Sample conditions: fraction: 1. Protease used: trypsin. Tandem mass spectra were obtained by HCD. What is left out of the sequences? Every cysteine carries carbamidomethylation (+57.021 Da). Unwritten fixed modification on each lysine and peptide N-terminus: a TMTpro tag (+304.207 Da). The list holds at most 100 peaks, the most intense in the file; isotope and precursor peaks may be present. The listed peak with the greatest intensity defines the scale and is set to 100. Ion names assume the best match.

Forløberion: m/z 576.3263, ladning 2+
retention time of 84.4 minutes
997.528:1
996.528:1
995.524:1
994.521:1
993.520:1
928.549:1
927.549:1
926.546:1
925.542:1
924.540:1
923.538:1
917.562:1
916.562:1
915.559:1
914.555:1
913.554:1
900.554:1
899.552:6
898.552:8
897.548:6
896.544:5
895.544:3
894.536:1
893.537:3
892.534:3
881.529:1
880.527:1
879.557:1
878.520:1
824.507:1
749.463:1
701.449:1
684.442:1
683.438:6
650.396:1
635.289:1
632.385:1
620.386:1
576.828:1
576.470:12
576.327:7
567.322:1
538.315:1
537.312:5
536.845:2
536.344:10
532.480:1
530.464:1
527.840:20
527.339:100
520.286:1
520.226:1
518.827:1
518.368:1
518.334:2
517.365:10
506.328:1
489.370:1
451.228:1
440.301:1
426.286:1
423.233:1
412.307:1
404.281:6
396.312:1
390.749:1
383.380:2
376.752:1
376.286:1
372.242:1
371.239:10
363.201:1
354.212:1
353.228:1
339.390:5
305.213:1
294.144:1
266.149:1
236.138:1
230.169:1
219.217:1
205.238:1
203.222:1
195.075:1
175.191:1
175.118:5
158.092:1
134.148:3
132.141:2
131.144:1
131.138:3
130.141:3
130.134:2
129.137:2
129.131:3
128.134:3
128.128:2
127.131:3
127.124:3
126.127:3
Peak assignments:
126.127: tag reporter
127.124: tag reporter
127.131: tag reporter
128.128: tag reporter
128.134: tag reporter
129.131: tag reporter
129.137: tag reporter
130.134: tag reporter
130.141: tag reporter
131.138: tag reporter
131.144: tag reporter
132.141: tag reporter
134.148: tag reporter
158.092: y1-NH3
175.118: y1
305.213: intact tag
353.228: y3-H2O
354.212: y3-NH3
371.239: y3
372.242: y3+i
376.286: a1
404.281: b1
489.370: a2
517.365: b2
518.368: b2+i
520.226: y4-H2O
527.339: prec-H3PO4(2+)
527.840: prec-H3PO4(2+)+i
537.312: y5-H3PO4
538.315: y5-H3PO4+i
567.322: prec-H2O(2+)
576.327: prec(2+)
576.828: prec(2+)+i
635.289: y5
650.396: y6-H3PO4
683.438: b4-H3PO4
684.442: b4-H3PO4+i
879.557: b6-H3PO4
Match: VIPS(+79.97)PVR (probable)
PTMs: phosphorylation on S4
Elemental formula: C43[13C]7H88N11[15N]2O15P
Theoretical neutral mass: 1150.6436 Da
Explained intensity: 69%
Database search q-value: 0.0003
Precursor neutral mass: 1150.638 Da